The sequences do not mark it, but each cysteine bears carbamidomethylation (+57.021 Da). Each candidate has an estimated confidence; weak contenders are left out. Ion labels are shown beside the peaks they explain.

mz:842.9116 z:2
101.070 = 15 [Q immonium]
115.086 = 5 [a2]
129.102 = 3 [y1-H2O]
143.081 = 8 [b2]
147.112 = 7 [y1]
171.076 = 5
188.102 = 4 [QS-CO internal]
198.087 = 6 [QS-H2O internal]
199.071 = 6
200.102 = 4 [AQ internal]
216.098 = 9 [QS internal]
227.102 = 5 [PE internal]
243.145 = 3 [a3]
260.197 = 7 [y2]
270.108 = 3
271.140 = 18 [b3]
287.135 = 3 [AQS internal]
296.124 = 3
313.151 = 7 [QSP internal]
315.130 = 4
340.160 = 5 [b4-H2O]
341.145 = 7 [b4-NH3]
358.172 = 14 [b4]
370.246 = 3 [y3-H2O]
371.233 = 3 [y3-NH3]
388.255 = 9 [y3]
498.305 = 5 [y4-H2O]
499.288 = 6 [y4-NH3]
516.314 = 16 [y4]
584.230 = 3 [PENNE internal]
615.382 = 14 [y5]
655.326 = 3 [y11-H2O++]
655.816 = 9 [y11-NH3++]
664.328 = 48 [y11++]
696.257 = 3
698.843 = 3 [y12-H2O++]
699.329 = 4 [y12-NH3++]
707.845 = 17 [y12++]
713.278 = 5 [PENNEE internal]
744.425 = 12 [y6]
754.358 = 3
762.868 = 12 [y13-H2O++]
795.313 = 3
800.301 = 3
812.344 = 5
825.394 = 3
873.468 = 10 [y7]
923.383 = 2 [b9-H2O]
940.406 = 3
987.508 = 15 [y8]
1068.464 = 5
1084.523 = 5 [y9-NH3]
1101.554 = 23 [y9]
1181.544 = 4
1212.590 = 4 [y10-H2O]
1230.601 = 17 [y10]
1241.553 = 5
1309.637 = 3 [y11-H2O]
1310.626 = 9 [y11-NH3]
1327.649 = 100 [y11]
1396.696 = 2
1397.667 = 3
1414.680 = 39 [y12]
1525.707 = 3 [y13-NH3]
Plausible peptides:
1. AAQSPENNEEVQQLK - 0.99
PTMs: none | Calculated mass: 1683.8064 Da | Precursor mass error: +1.3 ppm | Bonds covered: 13 of 14 | Source protein: Kinesin heavy chain, putative (TGME49_273560, A0A125YU28) | Species: Toxoplasma gondii

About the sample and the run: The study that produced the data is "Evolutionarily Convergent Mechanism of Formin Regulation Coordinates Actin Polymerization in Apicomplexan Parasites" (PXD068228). Taxonomy: Toxoplasma gondii ME49. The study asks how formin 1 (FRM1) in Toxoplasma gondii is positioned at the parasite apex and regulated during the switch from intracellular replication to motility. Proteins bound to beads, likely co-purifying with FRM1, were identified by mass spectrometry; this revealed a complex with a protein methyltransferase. Sample details: strain: ME49; extract: in-gel tryptic digest. The protein sample was treated with trypsin for digestion. The mass spectrometer was Orbitrap Eclipse.